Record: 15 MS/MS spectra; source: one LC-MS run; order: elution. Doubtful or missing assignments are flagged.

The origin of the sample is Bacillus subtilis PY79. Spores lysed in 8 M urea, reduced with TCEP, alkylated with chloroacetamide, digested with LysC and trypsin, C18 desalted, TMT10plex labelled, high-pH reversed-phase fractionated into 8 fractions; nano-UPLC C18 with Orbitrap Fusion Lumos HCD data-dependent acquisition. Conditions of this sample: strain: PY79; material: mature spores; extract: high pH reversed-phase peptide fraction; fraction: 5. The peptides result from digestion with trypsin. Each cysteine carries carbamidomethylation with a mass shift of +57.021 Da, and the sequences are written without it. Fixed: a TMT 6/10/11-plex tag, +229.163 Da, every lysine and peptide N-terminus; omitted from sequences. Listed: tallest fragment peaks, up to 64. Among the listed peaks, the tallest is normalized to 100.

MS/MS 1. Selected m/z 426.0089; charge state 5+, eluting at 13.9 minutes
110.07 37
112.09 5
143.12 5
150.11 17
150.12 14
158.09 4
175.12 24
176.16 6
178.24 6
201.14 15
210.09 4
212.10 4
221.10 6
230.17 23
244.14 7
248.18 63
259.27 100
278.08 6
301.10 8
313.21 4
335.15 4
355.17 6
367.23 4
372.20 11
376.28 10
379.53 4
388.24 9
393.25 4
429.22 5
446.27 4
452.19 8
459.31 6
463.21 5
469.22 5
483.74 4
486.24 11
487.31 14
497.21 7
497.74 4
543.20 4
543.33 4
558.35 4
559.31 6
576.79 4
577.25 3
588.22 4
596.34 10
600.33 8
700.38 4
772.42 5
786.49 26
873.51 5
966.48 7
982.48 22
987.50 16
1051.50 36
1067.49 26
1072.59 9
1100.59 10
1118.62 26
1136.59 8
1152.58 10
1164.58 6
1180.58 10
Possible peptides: {"M(+31.99)HNTQHGLQQLNQCR": "40%"}
Explained peaks:
mz,ion
110.07,immonium H
112.09,immonium R-NH3
158.09,y1-NH3
175.12,y1
230.17,tag ion
335.15,y2
463.21,y3
577.25,y4
1067.49,b7
1152.58,a8
1180.58,b8

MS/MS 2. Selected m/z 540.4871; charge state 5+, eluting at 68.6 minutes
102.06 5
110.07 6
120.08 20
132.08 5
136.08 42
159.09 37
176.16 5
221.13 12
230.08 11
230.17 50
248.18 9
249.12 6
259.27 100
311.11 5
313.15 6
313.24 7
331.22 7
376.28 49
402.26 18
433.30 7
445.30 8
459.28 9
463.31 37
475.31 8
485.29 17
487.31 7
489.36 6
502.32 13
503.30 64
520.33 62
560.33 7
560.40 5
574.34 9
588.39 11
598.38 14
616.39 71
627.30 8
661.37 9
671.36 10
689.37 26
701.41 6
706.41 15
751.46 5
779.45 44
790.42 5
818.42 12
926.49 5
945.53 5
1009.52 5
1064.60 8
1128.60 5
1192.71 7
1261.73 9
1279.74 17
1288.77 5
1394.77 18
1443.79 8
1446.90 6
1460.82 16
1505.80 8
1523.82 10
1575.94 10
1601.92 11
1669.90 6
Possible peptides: {"TATIYM(+15.99)TFEN(+0.98)SKEWGSK isolated at M+1": "90%"}
Explained peaks:
mz,ion
102.06,immonium E
120.08,immonium F
136.08,immonium Y
159.09,immonium W
221.13,TF-CO internal
230.17,tag ion
249.12,TF internal
311.11,YM(+15.99) internal
331.22,b1
376.28,y1
402.26,b2
445.30,y2-H2O
463.31,y2
475.31,a3
485.29,b3-H2O
487.31,KE internal
502.32,y3-H2O
503.30,b3
520.33,y3
560.33,N(+0.98)SK internal
574.34,SKE internal
588.39,a4
598.38,b4-H2O
616.39,b4
689.37,EN(+0.98)SK internal
706.41,y4
751.46,a5
779.45,b5
926.49,b6
1009.52,b7-H2O
1192.71,y6
1261.73,y7-H2O
1279.74,y7
1394.77,y8
1505.80,y9-H2O
1523.82,y9

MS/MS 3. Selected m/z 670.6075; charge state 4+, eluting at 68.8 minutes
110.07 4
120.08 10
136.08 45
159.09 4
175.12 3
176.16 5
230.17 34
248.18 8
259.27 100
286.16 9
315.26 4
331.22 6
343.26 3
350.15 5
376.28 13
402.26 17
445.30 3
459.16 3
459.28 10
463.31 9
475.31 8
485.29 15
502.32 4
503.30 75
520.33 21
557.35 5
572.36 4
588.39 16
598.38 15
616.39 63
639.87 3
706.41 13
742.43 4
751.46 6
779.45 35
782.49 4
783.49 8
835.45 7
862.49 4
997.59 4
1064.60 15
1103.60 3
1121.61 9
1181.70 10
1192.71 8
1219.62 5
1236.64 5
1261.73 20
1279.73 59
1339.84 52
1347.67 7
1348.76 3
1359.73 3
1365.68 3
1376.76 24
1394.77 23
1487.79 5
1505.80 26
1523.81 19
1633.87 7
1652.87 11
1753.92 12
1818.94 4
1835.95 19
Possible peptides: {"TATIYM(+15.99)TFEN(-17.03)SKEWGSK": "75%"}
Explained peaks:
mz,ion
120.08,immonium F
136.08,immonium Y
159.09,immonium W
230.17,tag ion
331.22,b1
376.28,y1
402.26,b2
445.30,y2-H2O
463.31,y2
475.31,a3
485.29,b3-H2O
502.32,y3-H2O
503.30,b3
520.33,y3
588.39,a4
598.38,b4-H2O
616.39,b4
706.41,y4
751.46,a5
779.45,b5
835.45,y5
862.49,b6-CH4SO
1192.71,y6
1261.73,y7-H2O
1359.73,y8-NH3
1376.76,y8
1487.79,y9-H2O
1505.80,y9
1652.87,y10
1753.92,y11

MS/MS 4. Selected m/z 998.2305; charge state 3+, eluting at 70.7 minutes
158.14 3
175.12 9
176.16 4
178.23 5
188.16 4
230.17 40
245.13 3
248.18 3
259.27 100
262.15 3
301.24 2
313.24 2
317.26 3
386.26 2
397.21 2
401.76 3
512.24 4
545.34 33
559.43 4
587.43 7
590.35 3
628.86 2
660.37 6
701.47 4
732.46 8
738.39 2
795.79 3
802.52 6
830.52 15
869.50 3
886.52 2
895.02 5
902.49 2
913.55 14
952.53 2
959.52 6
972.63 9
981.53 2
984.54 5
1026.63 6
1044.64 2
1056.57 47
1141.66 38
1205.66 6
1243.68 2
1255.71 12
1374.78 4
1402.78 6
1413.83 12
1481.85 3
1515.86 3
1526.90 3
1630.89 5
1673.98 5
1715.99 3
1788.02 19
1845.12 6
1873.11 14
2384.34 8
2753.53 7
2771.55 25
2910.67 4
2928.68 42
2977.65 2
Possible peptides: {"KNEM(+15.99)IN(+0.98)NFIKPGLEDLAVSR": "90%"}
Explained peaks:
mz,ion
175.12,y1
230.17,tag ion
245.13,y2-NH3
262.15,y2
397.21,PGLE internal
512.24,PGLED internal
545.34,y5
559.43,a1
587.43,b1
660.37,y6
701.47,b2
732.46,NFIK internal
802.52,a3
830.52,b3
902.49,y8
913.55,b4-CH4SO
959.52,y9
1026.63,b5-CH4SO
1056.57,y10
1141.66,b6-CH4SO
1205.66,b6
1255.71,b7-CH4SO
1402.78,b8-CH4SO
1413.83,y11
1515.86,b9-CH4SO
1673.98,y13
1788.02,y14
1873.11,b10-CH4SO
2384.34,b15-CH4SO

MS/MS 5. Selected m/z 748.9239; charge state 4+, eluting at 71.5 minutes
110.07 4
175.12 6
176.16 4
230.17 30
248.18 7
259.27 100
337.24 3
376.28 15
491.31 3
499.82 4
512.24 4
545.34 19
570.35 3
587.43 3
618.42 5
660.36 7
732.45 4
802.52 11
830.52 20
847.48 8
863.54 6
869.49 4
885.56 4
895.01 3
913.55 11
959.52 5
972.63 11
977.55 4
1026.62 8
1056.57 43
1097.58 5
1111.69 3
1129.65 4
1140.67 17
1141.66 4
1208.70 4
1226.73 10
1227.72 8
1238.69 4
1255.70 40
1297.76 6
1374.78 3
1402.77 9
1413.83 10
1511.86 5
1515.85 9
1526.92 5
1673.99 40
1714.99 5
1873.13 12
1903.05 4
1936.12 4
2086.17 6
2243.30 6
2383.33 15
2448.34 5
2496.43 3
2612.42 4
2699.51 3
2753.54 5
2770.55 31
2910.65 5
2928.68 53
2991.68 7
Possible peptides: {"KNEM(+15.99)INN(+0.98)FIKPGLEDLAVSR": "85%", "KNEM(+15.99)IN(+0.98)NFIKPGLEDLAVSR": "10%"}
The site of the modification is ambiguous.
Explained peaks for the leading candidate:
mz,ion
175.12,y1
230.17,tag ion
512.24,PGLED internal
545.34,y5
587.43,b1
618.42,FIK internal
660.36,y6
802.52,a3
830.52,b3
895.01,y14^2+
913.55,b4-CH4SO
959.52,y9
977.55,b4
1056.57,y10
1140.67,b6-CH4SO
1255.70,b7-CH4SO
1402.77,b8-CH4SO
1413.83,y11
1515.85,b9-CH4SO
1526.92,y12
1673.99,y13
1873.13,b10-CH4SO
1903.05,y15
2448.34,b15

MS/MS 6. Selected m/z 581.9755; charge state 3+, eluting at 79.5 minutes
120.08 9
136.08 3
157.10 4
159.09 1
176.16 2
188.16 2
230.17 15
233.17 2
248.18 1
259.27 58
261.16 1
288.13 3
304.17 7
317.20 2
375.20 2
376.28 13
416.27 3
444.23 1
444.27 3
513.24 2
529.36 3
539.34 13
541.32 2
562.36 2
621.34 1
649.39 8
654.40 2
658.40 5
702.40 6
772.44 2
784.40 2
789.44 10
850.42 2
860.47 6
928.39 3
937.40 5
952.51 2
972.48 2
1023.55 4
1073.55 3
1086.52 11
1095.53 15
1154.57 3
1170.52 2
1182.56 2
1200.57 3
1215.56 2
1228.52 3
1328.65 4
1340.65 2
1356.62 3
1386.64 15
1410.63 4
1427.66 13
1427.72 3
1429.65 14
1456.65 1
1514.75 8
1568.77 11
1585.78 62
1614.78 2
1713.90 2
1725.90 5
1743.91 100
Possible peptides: {"SVLENWDSWK + a sodium ion in place of a proton (+21.982 Da) (site open)": "90%"}
Explained peaks:
mz,ion
159.09,immonium W
230.17,tag ion
317.20,b1
376.28,y1
416.27,b2
529.36,b3
562.36,y2
649.39,y3
658.40,b4
772.44,b5
972.48,y5
1086.52,y6
1095.53,b7
1154.57,a8
1182.56,b8
1215.56,y7
1328.65,y8
1427.72,y9
1743.91,prec

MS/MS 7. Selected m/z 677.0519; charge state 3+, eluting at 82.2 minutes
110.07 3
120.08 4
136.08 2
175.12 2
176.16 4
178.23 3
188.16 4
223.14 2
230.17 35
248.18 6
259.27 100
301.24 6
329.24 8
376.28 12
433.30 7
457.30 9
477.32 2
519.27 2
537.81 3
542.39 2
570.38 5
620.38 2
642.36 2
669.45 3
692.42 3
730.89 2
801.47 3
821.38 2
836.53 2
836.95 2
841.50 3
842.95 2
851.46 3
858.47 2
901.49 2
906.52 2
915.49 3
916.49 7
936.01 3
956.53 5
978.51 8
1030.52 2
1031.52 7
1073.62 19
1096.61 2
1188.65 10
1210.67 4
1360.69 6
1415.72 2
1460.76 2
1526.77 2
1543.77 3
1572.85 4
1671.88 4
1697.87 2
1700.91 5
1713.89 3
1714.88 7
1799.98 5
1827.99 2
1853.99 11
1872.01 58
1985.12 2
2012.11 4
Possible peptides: {"VQLVGDDLFVTNTK plus a sodium ion in place of a proton (+21.982 Da), site not determined": "90%"}
Explained peaks:
mz,ion
120.08,immonium F
230.17,tag ion
301.24,a1
329.24,b1
376.28,y1
457.30,b2
477.32,y2
542.39,a3
570.38,b3
669.45,b4
692.42,y4
841.50,b6
978.51,b7
1188.65,y8
1360.69,y10
1572.85,y12
1700.91,y13

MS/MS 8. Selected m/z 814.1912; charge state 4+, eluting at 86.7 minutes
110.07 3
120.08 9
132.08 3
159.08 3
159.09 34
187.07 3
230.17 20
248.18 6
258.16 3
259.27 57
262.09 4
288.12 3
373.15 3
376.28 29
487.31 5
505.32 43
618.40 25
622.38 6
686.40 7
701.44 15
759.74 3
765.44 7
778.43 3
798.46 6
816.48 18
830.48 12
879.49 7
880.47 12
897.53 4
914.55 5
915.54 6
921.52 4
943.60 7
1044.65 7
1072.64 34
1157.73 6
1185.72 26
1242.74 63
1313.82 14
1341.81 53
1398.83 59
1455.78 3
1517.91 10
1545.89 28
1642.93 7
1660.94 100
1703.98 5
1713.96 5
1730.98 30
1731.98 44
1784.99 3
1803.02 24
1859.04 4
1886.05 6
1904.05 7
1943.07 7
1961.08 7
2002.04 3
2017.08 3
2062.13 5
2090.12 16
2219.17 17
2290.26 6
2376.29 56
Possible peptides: {"LKNEEIGVGFN(+0.98)AATGEWVNM(+15.99)IEK": "75%"}
Explained peaks:
mz,ion
120.08,immonium F
159.08,TG internal
159.09,immonium W
187.07,N(+0.98)A internal
230.17,tag ion
262.09,NM(+15.99) internal
288.12,TGE internal
373.15,GEW internal
376.28,y1
487.31,y2-H2O
505.32,y2
618.40,y3
701.44,y4-CH4SO
765.44,y4
879.49,y5
914.55,y6-CH4SO
943.60,b4
1044.65,a5
1072.64,b5
1157.73,a6
1185.72,b6
1242.74,b7
1313.82,a8
1341.81,b8
1398.83,b9
1517.91,a10
1545.89,b10
1642.93,b11-H2O
1660.94,b11
1703.98,a12
1713.96,b12-H2O
1731.98,b12
1784.99,b13-H2O
1803.02,b13
1886.05,b14-H2O
1904.05,b14
1943.07,b15-H2O
1961.08,b15
2062.13,a16
2090.12,b16

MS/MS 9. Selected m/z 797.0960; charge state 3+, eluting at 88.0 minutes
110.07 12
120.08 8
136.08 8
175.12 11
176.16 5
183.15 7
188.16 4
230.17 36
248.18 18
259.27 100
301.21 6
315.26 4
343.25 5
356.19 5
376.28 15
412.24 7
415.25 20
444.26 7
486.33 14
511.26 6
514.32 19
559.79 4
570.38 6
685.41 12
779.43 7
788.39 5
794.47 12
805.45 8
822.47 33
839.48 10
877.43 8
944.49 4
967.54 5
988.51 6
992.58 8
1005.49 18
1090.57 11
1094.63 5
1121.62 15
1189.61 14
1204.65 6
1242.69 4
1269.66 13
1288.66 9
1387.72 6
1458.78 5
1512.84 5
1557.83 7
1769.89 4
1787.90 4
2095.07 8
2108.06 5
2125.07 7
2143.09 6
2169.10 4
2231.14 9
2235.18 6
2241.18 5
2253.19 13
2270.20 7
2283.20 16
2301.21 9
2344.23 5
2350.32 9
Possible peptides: {"ANVPLDQIAVLSIGTGEAPTR with a potassium ion in place of a proton (+37.956 Da) (unlocalised)": "90%"}
Explained peaks:
mz,ion
175.12,y1
230.17,tag ion
301.21,b1
356.19,y3-NH3
415.25,b2
444.26,y4
486.33,a3
514.32,b3
788.39,y8
988.51,y10
1005.49,b7
1189.61,b9
1512.84,y15

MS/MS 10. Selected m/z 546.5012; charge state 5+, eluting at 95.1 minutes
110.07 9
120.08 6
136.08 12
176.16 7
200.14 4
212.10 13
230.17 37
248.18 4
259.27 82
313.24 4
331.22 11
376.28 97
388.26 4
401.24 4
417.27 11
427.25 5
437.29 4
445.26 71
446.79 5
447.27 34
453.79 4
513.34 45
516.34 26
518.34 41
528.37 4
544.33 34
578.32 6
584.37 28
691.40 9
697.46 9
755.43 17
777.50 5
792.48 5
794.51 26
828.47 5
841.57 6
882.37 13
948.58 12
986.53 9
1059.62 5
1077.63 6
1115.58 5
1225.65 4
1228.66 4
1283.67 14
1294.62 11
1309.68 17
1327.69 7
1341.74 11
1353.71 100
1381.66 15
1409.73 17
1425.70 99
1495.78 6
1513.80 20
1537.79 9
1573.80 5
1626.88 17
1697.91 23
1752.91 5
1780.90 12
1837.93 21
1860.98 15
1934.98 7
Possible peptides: {"TNVPNIYAIGDIIEGPPLAHK with a calcium ion in place of two protons (+37.947 Da) (unlocalised)": "90%"}
Explained peaks:
mz,ion
110.07,immonium H
136.08,immonium Y
212.10,PN internal
230.17,tag ion
331.22,b1
376.28,y1
417.27,a2
427.25,b2-H2O
445.26,b2
513.34,y2
516.34,a3
544.33,b3
584.37,y3
697.46,y4
755.43,b5
794.51,y5
948.58,y7
1115.58,y8
1228.66,y9
1341.74,y10
1495.78,y12-H2O
1513.80,y12
1626.88,y13
1697.91,y14
1752.91,a14
1780.90,b14
1837.93,b15
1860.98,y15
1934.98,b16

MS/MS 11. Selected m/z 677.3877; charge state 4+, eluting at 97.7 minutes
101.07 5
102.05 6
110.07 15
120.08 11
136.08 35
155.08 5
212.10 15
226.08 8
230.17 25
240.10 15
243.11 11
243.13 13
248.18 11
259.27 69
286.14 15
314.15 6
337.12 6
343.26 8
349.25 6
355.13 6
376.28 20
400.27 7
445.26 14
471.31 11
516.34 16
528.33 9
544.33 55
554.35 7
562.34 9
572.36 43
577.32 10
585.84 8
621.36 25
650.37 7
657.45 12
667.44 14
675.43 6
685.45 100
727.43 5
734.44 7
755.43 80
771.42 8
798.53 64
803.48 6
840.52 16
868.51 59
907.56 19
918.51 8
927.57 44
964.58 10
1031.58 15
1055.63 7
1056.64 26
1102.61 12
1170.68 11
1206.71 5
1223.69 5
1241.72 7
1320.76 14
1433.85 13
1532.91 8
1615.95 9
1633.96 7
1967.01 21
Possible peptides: {"TNVPNIYAIGDIIEGP(+15.99)PLAHK": "30%", "TNVPNIYAIGDIIEGPP(+15.99)LAHK": "30%", "TNVPNIYAIGDIIEGPPLAH(+15.99)K": "15%"}
The site of the modification is ambiguous.
Explained peaks for the leading candidate:
mz,ion
102.05,immonium E
110.07,immonium H
136.08,immonium Y
230.17,tag ion
286.14,IGD internal
376.28,y1
445.26,b2
516.34,a3
544.33,b3
727.43,a5
755.43,b5
840.52,a6
868.51,b6
907.56,y6
964.58,y7
1031.58,b7
1102.61,b8
1206.71,y9

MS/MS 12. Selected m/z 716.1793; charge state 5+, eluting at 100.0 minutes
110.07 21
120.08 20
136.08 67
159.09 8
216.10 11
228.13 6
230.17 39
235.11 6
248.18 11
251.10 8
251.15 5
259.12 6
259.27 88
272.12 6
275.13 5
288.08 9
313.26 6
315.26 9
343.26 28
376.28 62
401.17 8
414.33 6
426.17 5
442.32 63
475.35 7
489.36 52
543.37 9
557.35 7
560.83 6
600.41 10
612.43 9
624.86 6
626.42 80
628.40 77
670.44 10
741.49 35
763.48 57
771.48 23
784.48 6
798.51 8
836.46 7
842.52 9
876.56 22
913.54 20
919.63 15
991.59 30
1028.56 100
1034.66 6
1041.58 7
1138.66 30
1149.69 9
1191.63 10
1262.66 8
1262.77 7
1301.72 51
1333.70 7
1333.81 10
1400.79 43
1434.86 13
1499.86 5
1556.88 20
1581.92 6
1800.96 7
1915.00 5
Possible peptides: {"LVWLGDDYAALNTNEDGVVYFN(+0.98)IHHIK isolated at M+1": "85%"}
Explained peaks:
mz,ion
110.07,immonium H
120.08,immonium F
136.08,immonium Y
159.09,immonium W
216.10,NT internal
228.13,LN internal
230.17,tag ion
235.11,YA internal
251.15,IH internal
272.12,DGV internal
275.13,HH internal
288.08,GDD internal
315.26,a1
343.26,b1
376.28,y1
401.17,LGDD internal
414.33,a2
426.17,YFN(+0.98) internal
442.32,b2
489.36,y2
600.41,a3
626.42,y3
628.40,b3
741.49,b4
763.48,y4
798.51,b5
836.46,y12^2+
876.56,y5
913.54,b6
991.59,y6
1028.56,b7
1138.66,y7
1191.63,b8
1262.66,b9
1301.72,y8
1333.70,b10
1400.79,y9
1499.86,y10
1556.88,y11
1800.96,y13
1915.00,y14

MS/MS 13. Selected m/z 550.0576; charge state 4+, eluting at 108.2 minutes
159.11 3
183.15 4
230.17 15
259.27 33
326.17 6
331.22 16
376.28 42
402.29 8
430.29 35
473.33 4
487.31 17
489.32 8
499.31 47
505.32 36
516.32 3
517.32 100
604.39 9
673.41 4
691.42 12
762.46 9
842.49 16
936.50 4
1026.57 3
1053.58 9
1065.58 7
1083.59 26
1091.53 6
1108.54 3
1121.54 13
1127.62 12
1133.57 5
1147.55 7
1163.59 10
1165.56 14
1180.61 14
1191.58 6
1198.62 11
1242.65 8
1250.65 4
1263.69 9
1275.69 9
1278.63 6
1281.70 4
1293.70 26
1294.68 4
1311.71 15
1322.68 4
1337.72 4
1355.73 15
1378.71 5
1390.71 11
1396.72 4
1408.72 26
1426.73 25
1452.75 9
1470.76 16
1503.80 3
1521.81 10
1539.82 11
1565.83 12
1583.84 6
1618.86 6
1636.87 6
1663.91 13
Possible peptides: {"TVSPLDIDTIIASVEK, carrying a calcium ion in place of two protons (+37.947 Da) at an undetermined site": "90%"}
Explained peaks:
mz,ion
230.17,tag ion
326.17,PLD internal
331.22,b1
376.28,y1
402.29,a2
430.29,b2
487.31,y2-H2O
489.32,a3
499.31,b3-H2O
505.32,y2
517.32,b3
604.39,y3
673.41,y4-H2O
691.42,y4
762.46,y5
842.49,b6
1108.54,b8
1191.58,b9-H2O
1242.65,y9
1294.68,a10
1322.68,b10
1337.72,y10-H2O
1355.73,y10
1452.75,y11-H2O
1470.76,y11
1565.83,y12-H2O
1583.84,y12

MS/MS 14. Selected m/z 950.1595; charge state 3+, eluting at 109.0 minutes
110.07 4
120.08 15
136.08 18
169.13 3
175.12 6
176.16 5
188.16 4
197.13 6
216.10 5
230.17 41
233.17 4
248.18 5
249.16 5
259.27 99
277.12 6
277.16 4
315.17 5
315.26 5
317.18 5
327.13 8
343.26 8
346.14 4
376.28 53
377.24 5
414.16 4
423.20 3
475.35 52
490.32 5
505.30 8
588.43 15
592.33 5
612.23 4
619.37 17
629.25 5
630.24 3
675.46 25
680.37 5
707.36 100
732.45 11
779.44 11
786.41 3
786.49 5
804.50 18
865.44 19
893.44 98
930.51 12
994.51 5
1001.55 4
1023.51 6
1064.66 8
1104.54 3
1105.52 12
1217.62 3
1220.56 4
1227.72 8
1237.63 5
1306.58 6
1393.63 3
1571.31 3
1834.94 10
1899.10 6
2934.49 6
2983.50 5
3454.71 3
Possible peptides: {"FQSDWPN(+0.98)NSSQVYLFESLVK isolated at M+1": "90%"}
Explained peaks:
mz,ion
120.08,immonium F
136.08,immonium Y
216.10,QS internal
230.17,tag ion
249.16,YL-CO internal
277.12,FE internal
277.16,YL internal
315.17,SQV internal
327.13,PN(+0.98)N internal
376.28,y1
377.24,b1
414.16,PN(+0.98)NS internal
475.35,y2
505.30,b2
588.43,y3
592.33,b3
629.25,PN(+0.98)NSSQ internal
675.46,y4
707.36,b4
786.49,y5-H2O
804.50,y5
865.44,a5
893.44,b5
1064.66,y7
1105.52,b7
1227.72,y8
1306.58,b9
1393.63,b10

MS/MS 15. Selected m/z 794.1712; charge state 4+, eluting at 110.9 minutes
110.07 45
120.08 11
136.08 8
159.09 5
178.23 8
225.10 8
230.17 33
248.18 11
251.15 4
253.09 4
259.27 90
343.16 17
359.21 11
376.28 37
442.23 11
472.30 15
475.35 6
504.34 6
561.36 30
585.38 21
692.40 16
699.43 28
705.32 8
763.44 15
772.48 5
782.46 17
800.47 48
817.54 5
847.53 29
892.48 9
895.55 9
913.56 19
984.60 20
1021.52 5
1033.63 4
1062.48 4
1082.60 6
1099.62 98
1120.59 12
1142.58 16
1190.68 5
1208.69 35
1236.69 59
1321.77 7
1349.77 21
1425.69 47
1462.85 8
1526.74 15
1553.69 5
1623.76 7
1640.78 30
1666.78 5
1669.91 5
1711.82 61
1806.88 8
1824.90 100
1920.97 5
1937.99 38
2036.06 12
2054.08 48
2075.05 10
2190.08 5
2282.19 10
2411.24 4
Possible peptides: {"ELLNTLADHLLANTPADVEEAMGQK with a sodium ion in place of a proton (+21.982 Da) (unlocalised)": "90%"}
Explained peaks:
mz,ion
110.07,immonium H
225.10,DH-CO internal
230.17,tag ion
251.15,HL internal
253.09,DH internal
359.21,b1
376.28,y1
472.30,b2
504.34,y2
561.36,y3
585.38,b3
692.40,y4
699.43,b4
763.44,y5
772.48,a5
782.46,b5-H2O
800.47,b5
892.48,y6
895.55,b6-H2O
913.56,b6
984.60,b7
1021.52,y7
1082.60,b8-NH3
1099.62,b8
1120.59,y8
1208.69,a9
1236.69,b9
1321.77,a10
1349.77,b10
1425.69,y11
1462.85,b11
1526.74,y12
1623.76,y13-NH3
1640.78,y13
1711.82,y14
1806.88,y15-H2O
1824.90,y15
1920.97,y16-NH3
1937.99,y16
2036.06,b17-H2O
2054.08,b17
2075.05,y17
2190.08,y18
2282.19,b19
2411.24,b20